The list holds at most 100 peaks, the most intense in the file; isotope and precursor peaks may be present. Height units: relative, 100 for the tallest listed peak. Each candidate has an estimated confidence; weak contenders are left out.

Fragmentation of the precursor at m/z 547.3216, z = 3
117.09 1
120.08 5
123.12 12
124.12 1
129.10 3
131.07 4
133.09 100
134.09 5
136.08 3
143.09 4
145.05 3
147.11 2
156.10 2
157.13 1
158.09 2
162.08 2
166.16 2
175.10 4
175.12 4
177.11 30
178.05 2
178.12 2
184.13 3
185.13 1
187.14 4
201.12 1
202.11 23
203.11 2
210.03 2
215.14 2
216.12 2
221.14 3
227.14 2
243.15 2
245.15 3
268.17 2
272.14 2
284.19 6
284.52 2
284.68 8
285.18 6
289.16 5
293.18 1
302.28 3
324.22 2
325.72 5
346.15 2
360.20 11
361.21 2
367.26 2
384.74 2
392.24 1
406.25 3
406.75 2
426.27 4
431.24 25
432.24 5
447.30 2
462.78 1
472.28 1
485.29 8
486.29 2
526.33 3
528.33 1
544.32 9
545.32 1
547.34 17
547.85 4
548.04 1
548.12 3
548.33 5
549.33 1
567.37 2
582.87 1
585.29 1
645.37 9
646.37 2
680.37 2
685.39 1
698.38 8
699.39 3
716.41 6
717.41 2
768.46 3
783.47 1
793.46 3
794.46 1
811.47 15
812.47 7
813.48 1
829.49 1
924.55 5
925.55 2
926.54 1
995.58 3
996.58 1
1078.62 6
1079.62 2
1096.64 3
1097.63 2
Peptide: EALRDIILATIAAGGR
How sure: 0.99
Mods: none
Formula: C71H126N22O22
Precursor error: +0.8 ppm
Matched intensity: 31%
Bond coverage: 10 of 15
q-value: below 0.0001
Organism: Ectocarpus siliculosus
Residues whose order the peaks leave open: E1-D5
Explained peaks:
- y1 +R, 175.12
- y3 +GG, 289.16
- y4 +A, 360.20
- y5 +A, 431.24
- y5^2, 216.12
- y6 +I, 544.32
- y7 +T, 645.37
- y8 +A, 716.41
- y9 +L, 829.49
- y11^2 +II, 528.33
- b5, 585.29
- b6 +I, 698.38
- b7 +I, 811.47
- b8 +L, 924.55
- b8^2, 462.78
- b9 +A, 995.58
- b10 +T, 1096.64
- y1-17, 158.09
- y3-17, 272.14
- b6-18, 680.37
- b7-18, 793.46
- b10-18, 1078.62
- a7, 783.47
- y4 isotope, 361.21
- y5 isotope, 432.24
- y6 isotope, 545.32
- y7 isotope, 646.37
- b6 isotope, 699.39
- y8 isotope, 717.41
- b7-18 isotope, 794.46
- b7 isotope, 812.47
- b7 2nd isotope, 813.48
- b8 isotope, 925.55
- b9 isotope, 996.58
- b10-18 isotope, 1079.62

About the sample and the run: The sample derives from Ectocarpus siliculosus. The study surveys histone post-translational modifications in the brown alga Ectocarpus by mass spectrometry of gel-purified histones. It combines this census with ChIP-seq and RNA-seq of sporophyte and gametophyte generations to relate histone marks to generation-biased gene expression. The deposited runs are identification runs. Experimental condition: strain: Ec32; material: histones from isolated nuclei; extract: acid-extracted histones, SDS-PAGE gel band, protease digest. Proteolytic enzyme: trypsin. Setup: Q Exactive HF-X, HCD.